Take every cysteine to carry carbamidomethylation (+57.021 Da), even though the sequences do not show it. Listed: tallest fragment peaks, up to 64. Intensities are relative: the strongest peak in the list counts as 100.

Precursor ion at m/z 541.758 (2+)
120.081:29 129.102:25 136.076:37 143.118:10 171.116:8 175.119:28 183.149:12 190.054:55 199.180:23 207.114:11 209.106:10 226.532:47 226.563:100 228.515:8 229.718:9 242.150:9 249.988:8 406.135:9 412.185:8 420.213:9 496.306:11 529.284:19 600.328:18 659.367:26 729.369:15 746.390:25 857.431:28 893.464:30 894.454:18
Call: [Acetyl]-M[Oxidation]FSYLAHR
Estimated probability: 0.99
Chemical formula: C49H71N13O13S | Theoretical neutral mass: 1081.5015 Da | Intensity explained: 41% | Cleavages seen: 5 of 7 | Observed mass: 1081.501 Da | Residues the ladder does not order: L5-H7
What each peak is:
175.119 y1 +R
496.306 y4 +LAH
659.367 y5 +Y
746.390 y6 +S
893.464 y7 +F
190.054 b1 +[Acetyl]-M[Oxidation]
729.369 y6-NH3
406.135 b3-H2O
120.081 F immonium
136.076 Y immonium

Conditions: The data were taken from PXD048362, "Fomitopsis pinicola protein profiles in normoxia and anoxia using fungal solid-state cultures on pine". Organism(s): Fomitopsis pinicola. Proteolysis: trypsin. MS instrument: Orbitrap Exploris 480.